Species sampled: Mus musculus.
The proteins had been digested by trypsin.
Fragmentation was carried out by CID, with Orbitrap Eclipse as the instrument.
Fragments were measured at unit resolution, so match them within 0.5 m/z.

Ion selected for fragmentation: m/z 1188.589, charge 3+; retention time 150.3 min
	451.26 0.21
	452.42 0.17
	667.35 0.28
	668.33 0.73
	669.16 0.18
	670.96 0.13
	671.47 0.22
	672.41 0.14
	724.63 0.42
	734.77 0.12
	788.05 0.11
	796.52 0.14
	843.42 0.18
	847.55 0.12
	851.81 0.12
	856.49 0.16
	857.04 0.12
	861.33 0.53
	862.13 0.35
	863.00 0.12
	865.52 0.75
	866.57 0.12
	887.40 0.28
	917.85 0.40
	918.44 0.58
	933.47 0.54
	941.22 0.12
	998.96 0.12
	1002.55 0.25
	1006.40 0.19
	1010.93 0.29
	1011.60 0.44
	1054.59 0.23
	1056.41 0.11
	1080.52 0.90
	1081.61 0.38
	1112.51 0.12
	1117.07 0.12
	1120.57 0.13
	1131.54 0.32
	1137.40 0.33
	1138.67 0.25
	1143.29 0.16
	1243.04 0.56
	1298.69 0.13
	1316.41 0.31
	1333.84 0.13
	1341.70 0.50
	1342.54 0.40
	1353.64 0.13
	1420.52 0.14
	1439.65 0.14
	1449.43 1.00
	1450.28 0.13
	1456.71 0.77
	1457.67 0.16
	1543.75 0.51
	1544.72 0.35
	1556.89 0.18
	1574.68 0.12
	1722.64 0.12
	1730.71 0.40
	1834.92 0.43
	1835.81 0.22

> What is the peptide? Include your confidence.
[TMTpro]-FSEPPAFGPVC[Carbamidomethyl]DLLWSDPLEDYGSEK[TMTpro]
Reliability: very high

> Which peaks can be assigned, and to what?
y1	451.26
y3	667.35
b3	668.33
b3 13C	669.16
y9++	671.47
b13++	861.33
y12++	865.52
y5	887.40
b14++	918.44
b6	933.47
y6	1002.55
b15++	1010.93
b16++	1054.59
b7	1080.52
b7 13C	1081.61
b17++	1112.51
y7	1131.54
y19++	1243.04
y20++	1316.41
y9	1341.70
y9 13C	1342.54
b22++	1420.52
y10-NH3 or y23-H2O++	1439.65
b23++	1449.43
y10	1456.71
y10 13C	1457.67
y11	1543.75
y11 13C	1544.72
y25++	1556.89
b14	1834.92
b14 13C	1835.81

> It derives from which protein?
Serine/threonine-protein phosphatase 2B catalytic subunit gamma isoform (Ppp3cc, P48455), residues 214 to 239.